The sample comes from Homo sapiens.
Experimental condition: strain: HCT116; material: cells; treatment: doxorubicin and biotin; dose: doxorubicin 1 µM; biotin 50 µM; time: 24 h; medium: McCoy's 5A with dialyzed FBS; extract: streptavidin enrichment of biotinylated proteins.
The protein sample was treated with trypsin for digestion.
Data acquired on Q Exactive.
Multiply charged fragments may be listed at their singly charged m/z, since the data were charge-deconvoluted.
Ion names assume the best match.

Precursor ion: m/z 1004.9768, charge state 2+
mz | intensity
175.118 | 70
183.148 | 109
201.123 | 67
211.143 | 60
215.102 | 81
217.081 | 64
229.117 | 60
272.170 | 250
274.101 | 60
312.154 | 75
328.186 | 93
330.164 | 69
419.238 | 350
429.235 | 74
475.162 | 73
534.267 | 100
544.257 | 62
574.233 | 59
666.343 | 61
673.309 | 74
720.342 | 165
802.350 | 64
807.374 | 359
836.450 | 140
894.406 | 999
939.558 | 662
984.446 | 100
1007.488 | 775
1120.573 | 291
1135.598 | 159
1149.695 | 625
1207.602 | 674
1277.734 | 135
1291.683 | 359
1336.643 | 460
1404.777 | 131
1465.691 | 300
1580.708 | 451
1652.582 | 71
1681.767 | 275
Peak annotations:
175.118: y1
272.170: y2
419.238: y3
534.267: y4
720.342: y5
807.374: y6
894.406: y7
1007.488: y8
1120.573: y9
1207.602: y10
1336.643: y11
1465.691: y12
1580.708: y13
1681.767: y14
215.102: b2
328.186: b3
429.235: b4
544.257: b5
673.309: b6
802.350: b7
984.446: b9-H2O
201.123: int. SL
217.081: int. TD
229.117: int. DL
312.154: int. DLT-H2O
330.164: int. DLT
475.162: int. TDEE
Candidate: VDLTDEESLLSSWDFPR (confidence 99%)
Molecular formula: C89H133N21O32
Calculated monoisotopic mass: 2007.9426 Da
Precursor error: -1.7 ppm
Bonds covered: 15 of 16
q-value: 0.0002
Protein: Melanoma-associated antigen B2 (MAGEB2, O15479)
Species: Homo sapiens
Observed mass: 2007.939 Da